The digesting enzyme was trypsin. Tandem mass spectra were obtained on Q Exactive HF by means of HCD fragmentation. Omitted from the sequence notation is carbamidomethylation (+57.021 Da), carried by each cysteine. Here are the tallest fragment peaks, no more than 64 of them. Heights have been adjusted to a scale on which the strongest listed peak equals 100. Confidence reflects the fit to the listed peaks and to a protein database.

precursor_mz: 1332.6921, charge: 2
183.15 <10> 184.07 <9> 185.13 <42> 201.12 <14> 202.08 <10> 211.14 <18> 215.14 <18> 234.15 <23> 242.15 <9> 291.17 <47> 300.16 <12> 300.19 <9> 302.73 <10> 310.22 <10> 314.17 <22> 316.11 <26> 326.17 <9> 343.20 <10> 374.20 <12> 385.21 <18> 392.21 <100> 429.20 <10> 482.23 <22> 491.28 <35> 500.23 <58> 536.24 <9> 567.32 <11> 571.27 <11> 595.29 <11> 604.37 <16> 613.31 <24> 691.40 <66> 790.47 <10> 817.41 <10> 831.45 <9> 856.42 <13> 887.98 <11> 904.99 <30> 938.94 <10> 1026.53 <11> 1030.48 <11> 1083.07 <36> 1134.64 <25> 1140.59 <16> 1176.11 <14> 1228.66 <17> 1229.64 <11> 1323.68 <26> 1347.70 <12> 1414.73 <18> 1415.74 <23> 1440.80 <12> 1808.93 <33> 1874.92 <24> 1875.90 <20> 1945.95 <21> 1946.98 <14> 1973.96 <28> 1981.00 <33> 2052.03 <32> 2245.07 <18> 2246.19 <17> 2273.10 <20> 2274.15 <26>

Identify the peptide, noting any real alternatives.
ALEADIAGDTSGEFRDLLVSLVTGSK
Match probability: 0.99

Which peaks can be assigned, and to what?
m/z 185.13: b2
m/z 201.12: internal-SL
m/z 234.15: y2
m/z 242.15: internal-IAG
m/z 291.17: y3
m/z 300.16: internal-ADI
m/z 300.19: internal-LVS
m/z 314.17: b3
m/z 316.11: internal-EAD
m/z 374.20: y4-H2O
m/z 385.21: b4
m/z 392.21: y4
m/z 429.20: internal-LEAD
m/z 482.23: b5-H2O
m/z 491.28: y5
m/z 500.23: b5
m/z 604.37: y6
m/z 613.31: b6
m/z 691.40: y7
m/z 790.47: y8
m/z 856.42: b9
m/z 904.99: y17++
m/z 1026.53: y20++
m/z 1083.07: y21++
m/z 1140.59: y22++
m/z 1176.11: y23++
m/z 1323.68: precursor-H2O++
m/z 1874.92: b18
m/z 1973.96: b19
m/z 1981.00: y19
m/z 2052.03: y20

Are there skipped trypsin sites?
The sequence shows 1: after R15.

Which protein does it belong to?
Annexin (nex-1, G5EEA8, Caenorhabditis elegans), residues 133 to 158.